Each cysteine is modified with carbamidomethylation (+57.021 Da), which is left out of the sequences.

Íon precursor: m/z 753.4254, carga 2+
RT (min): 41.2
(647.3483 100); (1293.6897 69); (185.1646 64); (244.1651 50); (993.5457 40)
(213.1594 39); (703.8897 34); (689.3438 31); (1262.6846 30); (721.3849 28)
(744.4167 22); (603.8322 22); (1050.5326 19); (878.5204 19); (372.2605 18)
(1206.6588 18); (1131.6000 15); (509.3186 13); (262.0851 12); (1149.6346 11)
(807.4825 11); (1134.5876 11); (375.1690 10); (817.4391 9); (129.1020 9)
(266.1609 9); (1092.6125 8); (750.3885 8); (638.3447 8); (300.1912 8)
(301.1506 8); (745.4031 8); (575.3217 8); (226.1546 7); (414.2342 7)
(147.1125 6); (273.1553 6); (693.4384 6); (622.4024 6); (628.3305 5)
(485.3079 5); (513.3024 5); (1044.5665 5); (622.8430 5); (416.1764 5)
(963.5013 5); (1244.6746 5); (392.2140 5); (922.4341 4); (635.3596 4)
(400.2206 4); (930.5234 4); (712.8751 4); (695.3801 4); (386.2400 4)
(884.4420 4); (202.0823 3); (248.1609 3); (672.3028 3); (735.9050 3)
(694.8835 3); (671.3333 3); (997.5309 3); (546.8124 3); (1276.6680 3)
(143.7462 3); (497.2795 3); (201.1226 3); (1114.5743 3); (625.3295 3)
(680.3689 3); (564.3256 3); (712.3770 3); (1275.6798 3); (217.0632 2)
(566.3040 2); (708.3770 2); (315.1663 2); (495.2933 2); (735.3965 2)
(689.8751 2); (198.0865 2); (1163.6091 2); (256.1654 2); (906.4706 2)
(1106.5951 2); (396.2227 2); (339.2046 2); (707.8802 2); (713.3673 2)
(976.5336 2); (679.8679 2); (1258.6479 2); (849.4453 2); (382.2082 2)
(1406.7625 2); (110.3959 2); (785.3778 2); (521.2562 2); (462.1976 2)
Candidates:
  VLSGGVDANALHKPK: almost certain
Matched intensity: 74%
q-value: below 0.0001
Measured neutral mass: 1504.836 Da
Peak annotations:
147.1125  y1
244.1651  y2
372.2605  y3
509.3186  y4
622.4024  y5
693.4384  y6
807.4825  y7
878.5204  y8
993.5457  y9
497.2795  y9 2+
1092.6125  y10
546.8124  y10 2+
1149.6346  y11
575.3217  y11 2+
1206.6588  y12
603.8322  y12 2+
1293.6897  y13
647.3483  y13 2+
1406.7625  y14
703.8897  y14 2+
213.1594  b2
300.1912  b3
414.2342  b5
513.3024  b6
628.3305  b7
884.4420  b10
997.5309  b11
1134.5876  b12
1262.6846  b13
680.3689  b14 2+
129.1020  y1-H2O
226.1546  y2-H2O
1275.6798  y13-H2O
1276.6680  y13-NH3
638.3447  y13-H2O 2+
694.8835  y14-H2O 2+
695.3801  y14-NH3 2+
339.2046  b4-H2O
396.2227  b5-H2O
495.2933  b6-H2O
1244.6746  b13-H2O
622.8430  b13-H2O 2+
185.1646  a2
386.2400  a5
485.3079  a6
1106.5951  a12
744.4167  precursor-H2O 2+
201.1226  internal LS
202.0823  internal SGG
266.1609  internal HK
301.1506  internal SGGV
315.1663  internal LSGG
Another precursor seems to contribute: M[Oxidation]NLSNLKPAEGSTK/2 at m/z 753.38, with y2 248.1609, b2 262.0851, b3 375.1690, y4 392.2140, b4 462.1976, y5 521.2562, y7 689.3438, y8 817.4391, y9 930.5234, y10 1044.5665, y11 1131.6000

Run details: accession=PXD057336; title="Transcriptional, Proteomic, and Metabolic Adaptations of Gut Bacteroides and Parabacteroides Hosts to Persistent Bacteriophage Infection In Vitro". The protease used was trypsin. Instrument and fragmentation method: Orbitrap Exploris 480, HCD.